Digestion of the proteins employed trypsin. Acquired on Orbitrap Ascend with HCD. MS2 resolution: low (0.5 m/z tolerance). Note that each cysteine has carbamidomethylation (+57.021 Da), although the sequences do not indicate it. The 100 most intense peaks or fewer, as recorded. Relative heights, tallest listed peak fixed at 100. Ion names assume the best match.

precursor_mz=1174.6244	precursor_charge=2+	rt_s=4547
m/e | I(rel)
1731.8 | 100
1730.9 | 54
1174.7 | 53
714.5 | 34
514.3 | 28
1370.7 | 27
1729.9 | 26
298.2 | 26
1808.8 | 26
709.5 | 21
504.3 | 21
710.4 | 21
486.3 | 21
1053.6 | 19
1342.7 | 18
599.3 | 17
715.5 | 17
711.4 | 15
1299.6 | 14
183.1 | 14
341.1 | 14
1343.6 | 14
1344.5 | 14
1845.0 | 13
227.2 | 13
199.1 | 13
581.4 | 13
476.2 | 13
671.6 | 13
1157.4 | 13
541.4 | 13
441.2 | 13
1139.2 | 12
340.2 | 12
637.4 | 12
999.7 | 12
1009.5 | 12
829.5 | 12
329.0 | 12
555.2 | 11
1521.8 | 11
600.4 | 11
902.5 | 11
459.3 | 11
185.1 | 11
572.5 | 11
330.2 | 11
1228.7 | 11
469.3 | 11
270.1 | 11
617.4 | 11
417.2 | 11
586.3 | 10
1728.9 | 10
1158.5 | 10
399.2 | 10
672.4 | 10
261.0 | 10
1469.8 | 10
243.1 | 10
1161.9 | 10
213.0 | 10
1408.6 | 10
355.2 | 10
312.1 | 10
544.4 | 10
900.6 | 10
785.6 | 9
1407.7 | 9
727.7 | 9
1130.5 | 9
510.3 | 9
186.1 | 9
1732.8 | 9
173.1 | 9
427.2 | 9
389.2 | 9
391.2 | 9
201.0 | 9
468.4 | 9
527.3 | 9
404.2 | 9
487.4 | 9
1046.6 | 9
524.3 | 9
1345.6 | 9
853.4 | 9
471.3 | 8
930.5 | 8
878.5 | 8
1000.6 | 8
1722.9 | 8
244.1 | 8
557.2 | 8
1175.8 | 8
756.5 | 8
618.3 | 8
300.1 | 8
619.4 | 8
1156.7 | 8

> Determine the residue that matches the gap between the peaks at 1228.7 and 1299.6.
Observed 70.9, residue mass 71.0, matched to alanine (A).

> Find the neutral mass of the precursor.
That works out to 2347.234 Da: (m/z − 1.00728) × 2.

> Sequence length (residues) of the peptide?
A total of 23 residues.

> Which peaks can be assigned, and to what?
y2	270.1
y3	417.2
y4	514.3
y6	714.5
y7	829.5
y8	900.6
y9	999.7
y12	1228.7
y13	1299.6
y14	1370.7
y15	1469.8
y18	1808.8
b2	243.1
b3	340.2
b6	637.4
y3-H2O	399.2
a3	312.1
y10-NH3 or y21++	1053.6
y6 isotope	715.5
y9 isotope	1000.6

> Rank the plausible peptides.
IEPLSPELVAAASAVADSLPFDK(+8)
ID confidence: very high

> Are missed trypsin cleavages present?
The peptide contains none.

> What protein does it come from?
Small ribosomal subunit protein mS31 (MRPS31, Q92665), residues 148 to 170.